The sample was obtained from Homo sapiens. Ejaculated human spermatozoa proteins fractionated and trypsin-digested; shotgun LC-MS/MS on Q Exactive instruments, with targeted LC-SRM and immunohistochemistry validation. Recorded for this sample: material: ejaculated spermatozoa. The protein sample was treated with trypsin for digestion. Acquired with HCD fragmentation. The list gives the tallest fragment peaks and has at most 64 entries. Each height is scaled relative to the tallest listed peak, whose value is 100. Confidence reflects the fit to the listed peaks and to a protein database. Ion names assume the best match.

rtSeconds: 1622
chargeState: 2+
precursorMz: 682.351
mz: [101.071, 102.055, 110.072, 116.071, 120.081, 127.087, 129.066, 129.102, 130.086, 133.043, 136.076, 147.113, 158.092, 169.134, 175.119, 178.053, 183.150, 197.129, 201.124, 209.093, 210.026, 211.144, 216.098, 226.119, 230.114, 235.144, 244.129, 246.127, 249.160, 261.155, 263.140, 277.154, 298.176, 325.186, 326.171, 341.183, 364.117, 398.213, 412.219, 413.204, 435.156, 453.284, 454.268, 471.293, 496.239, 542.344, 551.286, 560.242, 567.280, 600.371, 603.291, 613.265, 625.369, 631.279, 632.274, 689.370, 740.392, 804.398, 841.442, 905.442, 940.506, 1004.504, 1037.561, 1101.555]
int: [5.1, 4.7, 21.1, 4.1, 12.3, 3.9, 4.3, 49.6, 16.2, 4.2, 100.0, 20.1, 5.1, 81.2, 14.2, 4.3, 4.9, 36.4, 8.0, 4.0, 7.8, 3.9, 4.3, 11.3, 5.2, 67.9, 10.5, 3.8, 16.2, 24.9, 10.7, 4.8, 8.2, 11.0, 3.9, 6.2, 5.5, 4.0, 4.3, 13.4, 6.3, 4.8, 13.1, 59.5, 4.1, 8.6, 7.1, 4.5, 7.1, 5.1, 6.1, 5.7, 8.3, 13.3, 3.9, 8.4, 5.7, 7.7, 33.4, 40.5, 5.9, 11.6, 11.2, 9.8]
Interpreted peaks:
147.113 → y1
261.155 → y2
471.293 → y4
689.370 → y6
804.398 → y7
905.442 → y8
1004.504 → y9
1101.555 → y10
551.286 → y10++
263.140 → b2
129.102 → y1-H2O
130.086 → y1-NH3
244.129 → y2-NH3
453.284 → y4-H2O
454.268 → y4-NH3
625.369 → y6-CH4SO
740.392 → y7-CH4SO
841.442 → y8-CH4SO
940.506 → y9-CH4SO
1037.561 → y10-CH4SO
235.144 → a2
169.134 → int(VP-CO)
183.150 → int(PL-CO)
197.129 → int(VP)
201.124 → int(VT)
211.144 → int(PL)
298.176 → int(PVT)
325.186 → int(PLN)
364.117 → int(TDM(+15.99))
413.204 → int(PVTD)
435.156 → int(TDM(+15.99)A)
560.242 → int(PVTDM(+15.99))
631.279 → int(PVTDM(+15.99)A)
136.076 → immonium Y
Suggested sequence: YVPVTDM(+15.99)APLNK (prob. 99%)
Elemental formula: C61H98N14O19S; Intensity explained: 78%; Cleavages seen: 8 of 11; Protein match: Dynein axonemal heavy chain 17 (DNAH17, Q9UFH2); Protein's organism: Homo sapiens; Measured neutral mass: 1362.687 Da